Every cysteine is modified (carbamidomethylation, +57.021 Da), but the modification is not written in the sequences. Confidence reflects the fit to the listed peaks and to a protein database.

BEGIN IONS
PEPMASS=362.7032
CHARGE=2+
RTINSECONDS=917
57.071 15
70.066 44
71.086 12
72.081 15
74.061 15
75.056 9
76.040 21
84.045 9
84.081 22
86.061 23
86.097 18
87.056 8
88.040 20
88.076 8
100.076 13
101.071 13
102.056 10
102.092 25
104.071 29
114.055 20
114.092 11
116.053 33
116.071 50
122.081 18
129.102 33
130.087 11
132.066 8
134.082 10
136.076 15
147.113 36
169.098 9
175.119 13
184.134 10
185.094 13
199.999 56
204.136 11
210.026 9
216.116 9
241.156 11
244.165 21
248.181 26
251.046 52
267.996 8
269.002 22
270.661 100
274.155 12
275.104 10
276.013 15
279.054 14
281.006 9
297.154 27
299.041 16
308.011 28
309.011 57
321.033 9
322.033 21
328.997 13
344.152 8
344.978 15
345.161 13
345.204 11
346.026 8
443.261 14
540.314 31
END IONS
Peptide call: [Acetyl]-AAPAQPK
Assignment confidence: 0.99
Chemical formula: C32H53N9O10 | Calculated monoisotopic mass: 723.3915 Da | Error: +0.4 ppm | Explained intensity: 33% | Bond coverage: 5 of 6 | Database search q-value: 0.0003 | Species: Homo sapiens | Observed mass: 723.392 Da
Peak labels: Imm-P (70.066), Imm-Q-NH3 (84.045), Imm-K-NH3 (84.081), a1 (86.061), Imm-Q (101.071), b1 (114.055), y1-H2O (129.102), y1-NH3 (130.087), y1 (147.113), b2 (185.094), y2 (244.165), y5 2+ (270.661), int PAQ (297.154), y4 (443.261), y5 (540.314)

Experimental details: The origin of the sample is Homo sapiens. Cleavage enzyme: trypsin. Spectra were acquired by HCD fragmentation; the instrument was Q Exactive HF.